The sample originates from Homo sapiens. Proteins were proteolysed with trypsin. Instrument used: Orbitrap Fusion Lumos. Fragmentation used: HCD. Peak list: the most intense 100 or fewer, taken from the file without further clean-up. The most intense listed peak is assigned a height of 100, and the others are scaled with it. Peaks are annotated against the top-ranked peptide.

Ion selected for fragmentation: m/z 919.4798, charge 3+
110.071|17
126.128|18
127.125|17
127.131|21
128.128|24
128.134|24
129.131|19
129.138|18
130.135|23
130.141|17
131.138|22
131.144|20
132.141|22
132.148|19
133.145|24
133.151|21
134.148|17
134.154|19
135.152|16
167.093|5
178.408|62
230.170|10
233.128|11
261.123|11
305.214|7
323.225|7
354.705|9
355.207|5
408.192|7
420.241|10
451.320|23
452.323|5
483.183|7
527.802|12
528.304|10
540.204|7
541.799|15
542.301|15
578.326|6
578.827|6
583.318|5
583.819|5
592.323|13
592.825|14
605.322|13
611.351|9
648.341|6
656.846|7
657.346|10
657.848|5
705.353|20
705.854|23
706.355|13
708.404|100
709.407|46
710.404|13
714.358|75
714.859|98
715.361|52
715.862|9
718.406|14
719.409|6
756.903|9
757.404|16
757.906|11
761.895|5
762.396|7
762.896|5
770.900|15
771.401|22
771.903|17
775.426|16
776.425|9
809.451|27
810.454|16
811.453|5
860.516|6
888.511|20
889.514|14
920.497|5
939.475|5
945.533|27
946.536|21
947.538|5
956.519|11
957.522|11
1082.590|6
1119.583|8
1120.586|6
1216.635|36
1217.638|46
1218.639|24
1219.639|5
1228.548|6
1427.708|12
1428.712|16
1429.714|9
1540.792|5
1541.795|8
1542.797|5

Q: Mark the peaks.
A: 451.320 -> y1, 611.351 -> y2, 708.404 -> y3, 354.705 -> y3²⁺, 809.451 -> y4, 956.519 -> y5, 1119.583 -> y6, 1216.635 -> y7, 420.241 -> b1, 605.322 -> b3, 718.406 -> b4, 775.426 -> b5, 888.511 -> b6, 945.533 -> b7, 1082.590 -> b8, 541.799 -> b8²⁺, 592.323 -> b9²⁺, 656.846 -> b10²⁺, 1427.708 -> b11, 714.358 -> b11²⁺, 1540.792 -> b12, 770.900 -> b12²⁺, 583.318 -> b9-H2O²⁺, 705.353 -> b11-H2O²⁺, 761.895 -> b12-H2O²⁺, 860.516 -> a6, 233.128 -> internal PY-CO, 261.123 -> internal PY, 408.192 -> internal PYF, 483.183 -> internal HTED, 110.071 -> imm. H, 305.214 -> whole tag, 126.128 -> reporter, 127.125 -> reporter, 127.131 -> reporter, 128.128 -> reporter, 128.134 -> reporter, 129.131 -> reporter, 129.138 -> reporter, 130.135 -> reporter, 130.141 -> reporter, 131.138 -> reporter, 131.144 -> reporter, 132.141 -> reporter, 132.148 -> reporter, 133.145 -> reporter, 133.151 -> reporter, 134.148 -> reporter, 134.154 -> reporter, 135.152 -> reporter, 355.207 -> y3²⁺ iso1, 452.323 -> y1 iso1, 542.301 -> b8²⁺ iso1, 583.819 -> b9-H2O²⁺ iso1, 592.825 -> b9²⁺ iso1, 657.346 -> b10²⁺ iso1, 657.848 -> b10²⁺ iso2, 705.854 -> b11-H2O²⁺ iso1, 706.355 -> b11-H2O²⁺ iso2, 709.407 -> y3 iso1, 710.404 -> y3 iso2, 714.859 -> b11²⁺ iso1, 715.361 -> b11²⁺ iso2, 715.862 -> b11²⁺ iso3, 719.409 -> b4 iso1, 762.396 -> b12-H2O²⁺ iso1, 762.896 -> b12-H2O²⁺ iso2, 771.401 -> b12²⁺ iso1, 771.903 -> b12²⁺ iso2, 776.425 -> b5 iso1, 810.454 -> y4 iso1, 811.453 -> y4 iso2, 889.514 -> b6 iso1, 946.536 -> b7 iso1, 947.538 -> b7 iso2, 957.522 -> y5 iso1, 1120.586 -> y6 iso1, 1217.638 -> y7 iso1, 1218.639 -> y7 iso2, 1219.639 -> y7 iso3, 1428.712 -> b11 iso1, 1429.714 -> b11 iso2, 1541.795 -> b12 iso1, 1542.797 -> b12 iso2

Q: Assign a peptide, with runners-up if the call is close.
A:
  [TMTpro]-DGQLGLGHTEDIPYFTPC[Carbamidomethyl]K[TMTpro] 99%

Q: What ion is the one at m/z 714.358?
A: The m/z 714.358 peak is b11²⁺, meaning the first 11 residues (DGQLGLGHTED), charge 2+.

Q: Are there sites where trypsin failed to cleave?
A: None present.

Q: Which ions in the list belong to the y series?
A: y1, y2, y3, y4, y5, y6 and y7.